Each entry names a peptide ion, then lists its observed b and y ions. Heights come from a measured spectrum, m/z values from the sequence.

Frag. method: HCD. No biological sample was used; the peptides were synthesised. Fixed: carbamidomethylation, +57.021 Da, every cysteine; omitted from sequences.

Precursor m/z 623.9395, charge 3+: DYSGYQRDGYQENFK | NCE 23
279.098	150	b2
366.130	30	b3
537.267	10	y4
578.773	20	y9 2+
642.802	60	y10 2+
665.325	20	y5
724.334	60	y11 2+
752.844	270	y12 2+
796.360	999	y13 2+

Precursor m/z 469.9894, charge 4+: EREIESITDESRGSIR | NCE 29
175.119	40	y1
286.151	10	b2
338.198	80	y6 2+
340.840	20	y9 3+
372.680	10	b6 2+
402.720	150	y7 2+
415.194	70	b3
432.257	10	y4
460.233	210	y8 2+
510.757	999	y9 2+
528.278	130	b4
567.299	140	y10 2+
610.815	390	y11 2+
657.320	130	b5
675.336	40	y12 2+
744.352	170	b6
857.436	30	b7

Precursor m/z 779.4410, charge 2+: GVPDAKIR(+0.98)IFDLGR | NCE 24
232.140	10	y2
345.224	110	y3
440.214	40	b5
460.251	30	y4
559.838	20	y9 2+
568.309	20	b6
595.356	130	y10 2+
607.320	40	y5
681.393	70	b7
701.396	999	y12 2+
720.404	70	y6
838.478	20	b8
877.489	60	y7
951.562	20	b9
990.573	70	y8
1118.668	20	y9
1189.705	10	y10
1213.658	50	b11
1401.785	20	y12

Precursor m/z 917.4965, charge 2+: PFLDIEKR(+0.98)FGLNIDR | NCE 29
175.119	460	y1
245.128	629	b2
290.146	120	y2
358.213	240	b3
403.230	40	y3
473.239	979	b4
517.273	190	y4
586.324	240	b5
630.357	90	y5
681.380	40	y11 2+
687.378	509	y6
715.366	280	b6
716.385	100	b12 2+
738.894	90	y12 2+
795.436	170	y13 2+
834.447	999	y7
843.461	220	b7
868.970	120	y14 2+
991.532	350	y8
1119.627	340	y9
1147.615	50	b9
1248.670	300	y10
1361.754	140	y11
1476.781	110	y12
1589.865	50	y13

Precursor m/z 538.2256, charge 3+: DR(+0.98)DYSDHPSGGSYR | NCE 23
273.119	40	b2
362.175	50	y7 2+
388.146	20	b3
430.704	30	y8 2+
488.218	60	y9 2+
531.734	260	y10 2+
613.265	300	y11 2+
626.289	10	y6
670.779	999	y12 2+
723.342	70	y7

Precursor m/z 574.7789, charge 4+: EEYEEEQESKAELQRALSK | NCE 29
147.113	70	y1
234.145	60	y2
259.092	260	b2
381.900	10	y10 3+
408.259	80	y7 2+
410.910	60	y11 3+
418.266	10	y4
422.156	90	b3
453.925	30	y12 3+
472.780	20	y8 2+
496.611	150	y13 3+
508.298	90	y9 2+
539.625	390	y14 3+
551.198	20	b4
572.346	40	y10 2+
574.367	40	y5
582.639	999	y15 3+
615.862	210	y11 2+
625.653	949	y16 3+
680.008	969	y17 3+
702.426	20	y6
723.022	30	y18 3+
744.412	200	y13 2+
808.934	230	y14 2+
815.510	20	y7
873.455	320	y15 2+
937.976	130	y16 2+
1015.589	10	y9

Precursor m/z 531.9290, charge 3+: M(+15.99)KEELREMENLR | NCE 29
175.119	30	y1
276.138	40	b2
402.246	20	y3
405.180	20	b3
474.240	40	y7 2+
530.782	360	y8 2+
531.289	130	y4
534.223	50	b4
595.303	250	y9 2+
653.792	30	b10 2+
659.825	999	y10 2+
662.329	30	y5
723.872	200	y11 2+
791.372	20	y6

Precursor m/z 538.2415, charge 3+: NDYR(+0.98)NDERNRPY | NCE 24
230.077	340	b2
279.134	180	y2
353.193	30	y5 2+
393.140	90	b3
417.714	569	y6 2+
435.235	20	y3
475.228	70	y7 2+
532.249	659	y8 2+
549.278	70	y4
550.226	20	b4
610.792	440	y9 2+
667.795	160	b10 2+
692.324	999	y10 2+
749.837	300	y11 2+
779.295	90	b6

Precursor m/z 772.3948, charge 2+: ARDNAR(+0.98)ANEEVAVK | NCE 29
147.113	729	y1
228.146	110	b2
246.181	759	y2
317.218	749	y3
343.172	130	b3
416.287	460	y4
457.215	30	b4
500.234	330	b9 2+
528.253	110	b5
545.329	170	y5
564.755	999	b10 2+
614.289	569	b11 2+
649.808	370	b12 2+
674.372	80	y6
685.338	270	b6
699.342	60	b13 2+
756.375	200	b7
788.415	120	y7
859.452	350	y8
870.418	140	b8
999.460	240	b9
1016.537	30	y9
1128.503	589	b10
1227.571	380	b11
1298.608	699	b12
1316.644	40	y12
1397.677	350	b13

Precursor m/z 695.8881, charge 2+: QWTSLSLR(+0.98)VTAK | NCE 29
147.113	60	y1
218.150	140	y2
315.145	270	b2
319.198	260	y3
416.193	60	b3
418.266	290	y4
575.351	180	y5
688.435	160	y6
775.467	999	y7
888.551	280	y8
975.583	500	y9
1076.631	719	y10

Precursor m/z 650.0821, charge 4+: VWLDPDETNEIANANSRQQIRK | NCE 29
286.155	350	b2
399.239	40	b3
466.936	10	y12 3+
514.266	110	b4
515.299	40	y8 2+
547.964	10	y14 3+
550.818	50	y9 2+
581.647	10	y15 3+
607.839	250	y10 2+
611.319	10	b5
643.358	999	y11 2+
695.354	649	y18 3+
699.900	500	y12 2+
726.346	40	b6
733.696	130	y19 3+
764.421	240	y13 2+
771.391	30	y20 3+
821.443	260	y14 2+
833.418	10	y21 3+
855.388	90	b7
871.966	120	y15 2+
936.488	60	y16 2+
956.436	40	b8
994.001	50	y17 2+
1042.528	120	y18 2+
1070.479	30	b9
1100.041	20	y19 2+
1199.521	50	b10

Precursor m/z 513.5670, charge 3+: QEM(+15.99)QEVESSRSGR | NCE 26
258.108	140	b2
325.172	290	y6 2+
389.694	549	y7 2+
405.144	160	b3
439.228	789	y8 2+
503.749	849	y9 2+
567.779	999	y10 2+
641.296	579	y11 2+
705.818	160	y12 2+